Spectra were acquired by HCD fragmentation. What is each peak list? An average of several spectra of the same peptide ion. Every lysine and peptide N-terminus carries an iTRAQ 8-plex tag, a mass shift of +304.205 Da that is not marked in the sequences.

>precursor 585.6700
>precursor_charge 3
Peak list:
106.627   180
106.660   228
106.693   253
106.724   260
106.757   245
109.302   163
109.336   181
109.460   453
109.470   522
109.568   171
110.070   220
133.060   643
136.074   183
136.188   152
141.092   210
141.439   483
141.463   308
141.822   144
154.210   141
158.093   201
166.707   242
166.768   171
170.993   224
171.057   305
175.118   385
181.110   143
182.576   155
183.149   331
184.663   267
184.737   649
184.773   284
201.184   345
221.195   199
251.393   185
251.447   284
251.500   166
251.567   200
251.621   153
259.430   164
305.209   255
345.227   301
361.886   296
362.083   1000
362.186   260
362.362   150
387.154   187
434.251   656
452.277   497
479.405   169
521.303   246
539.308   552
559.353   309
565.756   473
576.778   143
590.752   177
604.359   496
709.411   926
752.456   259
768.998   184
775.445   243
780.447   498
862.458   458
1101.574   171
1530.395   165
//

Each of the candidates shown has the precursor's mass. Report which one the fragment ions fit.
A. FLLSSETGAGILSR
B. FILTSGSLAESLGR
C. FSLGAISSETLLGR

C fits best. Matching b and y ions: 2 for A, 3 for B and 9 for C.

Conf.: 0.99
Peaks accounted for:
  158.09 y1-NH3
  175.12 y1
  305.21 tag ion
  345.23 y3
  452.28 b1
  521.30 b2-H2O
  539.31 b2
  559.35 y5
  709.41 b4
  752.46 a5
  775.45 y7
  780.45 b5
  862.46 y8